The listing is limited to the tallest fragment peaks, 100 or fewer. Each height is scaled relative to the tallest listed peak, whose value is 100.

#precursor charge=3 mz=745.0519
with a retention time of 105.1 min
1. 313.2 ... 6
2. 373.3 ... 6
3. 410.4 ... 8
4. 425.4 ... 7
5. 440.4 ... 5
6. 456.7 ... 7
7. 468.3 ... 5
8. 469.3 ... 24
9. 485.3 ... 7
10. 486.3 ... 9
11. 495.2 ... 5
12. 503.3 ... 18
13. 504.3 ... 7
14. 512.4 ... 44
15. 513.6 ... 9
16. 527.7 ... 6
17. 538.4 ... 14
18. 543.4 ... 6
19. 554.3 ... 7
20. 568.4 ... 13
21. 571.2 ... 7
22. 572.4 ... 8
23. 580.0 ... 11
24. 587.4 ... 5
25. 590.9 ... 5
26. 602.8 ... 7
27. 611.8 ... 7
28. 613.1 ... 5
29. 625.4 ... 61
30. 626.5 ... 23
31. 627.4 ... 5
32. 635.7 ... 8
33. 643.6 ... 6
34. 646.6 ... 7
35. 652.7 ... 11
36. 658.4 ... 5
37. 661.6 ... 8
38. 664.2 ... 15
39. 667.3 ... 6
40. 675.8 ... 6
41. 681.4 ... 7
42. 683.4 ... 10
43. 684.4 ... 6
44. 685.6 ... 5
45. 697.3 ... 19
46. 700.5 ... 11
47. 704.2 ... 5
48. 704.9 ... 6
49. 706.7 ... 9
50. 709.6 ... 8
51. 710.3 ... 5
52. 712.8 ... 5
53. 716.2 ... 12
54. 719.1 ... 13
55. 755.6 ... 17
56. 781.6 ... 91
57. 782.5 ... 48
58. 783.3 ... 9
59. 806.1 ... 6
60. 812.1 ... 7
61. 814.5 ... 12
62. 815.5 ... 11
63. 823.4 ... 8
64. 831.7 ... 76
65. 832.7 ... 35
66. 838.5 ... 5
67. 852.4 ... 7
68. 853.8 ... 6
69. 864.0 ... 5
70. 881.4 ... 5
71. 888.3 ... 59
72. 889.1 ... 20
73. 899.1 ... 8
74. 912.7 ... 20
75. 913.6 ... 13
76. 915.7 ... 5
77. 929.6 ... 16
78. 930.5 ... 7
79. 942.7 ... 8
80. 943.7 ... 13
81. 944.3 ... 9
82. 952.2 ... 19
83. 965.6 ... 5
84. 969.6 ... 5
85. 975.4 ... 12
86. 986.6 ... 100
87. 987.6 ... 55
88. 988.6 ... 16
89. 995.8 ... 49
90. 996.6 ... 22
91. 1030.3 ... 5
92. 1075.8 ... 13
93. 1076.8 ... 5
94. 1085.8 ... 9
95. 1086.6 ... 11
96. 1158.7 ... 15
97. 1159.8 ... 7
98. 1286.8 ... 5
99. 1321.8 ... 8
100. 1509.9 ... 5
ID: SGVSQLVDRTDYMGVLSHLR
How sure: 0.99
Modified residues: none | Elemental formula: C95H157N29O31S | Explained intensity: 48% | Bonds covered: 14 of 19 | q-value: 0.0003 | Measured neutral mass: 2232.134 Da | Order taken from the database: S1-G2, V7-R9, T10-D11, H18-L19
Fragment assignments:
425.4 → y3
512.4 → y4
513.6 → y4 iso1
538.4 → y9++
572.4 → b6
580.0 → b11++
625.4 → y5
626.5 → y5 iso1
646.6 → y11++
661.6 → b12++
664.2 → y17+++
697.3 → y18+++
716.2 → y19+++ or y12-NH3++
755.6 → b14++
781.6 → y7
782.5 → y7 iso1
831.7 → y14++
888.3 → y15++
912.7 → y8
913.6 → y8 iso1
942.7 → b9
952.2 → y16++
995.8 → y17++
1030.3 → b19++
1075.8 → y9
1076.8 → y9 iso1
1158.7 → b11
1159.8 → b11 iso1
1321.8 → b12
1509.9 → b14

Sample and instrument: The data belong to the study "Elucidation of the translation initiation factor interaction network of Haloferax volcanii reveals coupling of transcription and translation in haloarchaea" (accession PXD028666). Organism(s): Haloferax volcanii. Nickel-chelating Sepharose affinity eluates dialyzed, trypsin digested, C18 desalted; nanoLC on 50 cm C18 column, Orbitrap Velos Pro, data-dependent CID or HCD MS/MS; Proteome Discoverer SEQUEST search. The sample: material: cytoplasmic extract, nickel affinity eluate; extract: His6-tag co-affinity isolation, tryptic digest. Proteins were cut into peptides with trypsin. Mass spectrometer: LTQ Orbitrap Velos. Fragmentation method: CID. Expect fragment mass errors of up to 0.5 m/z.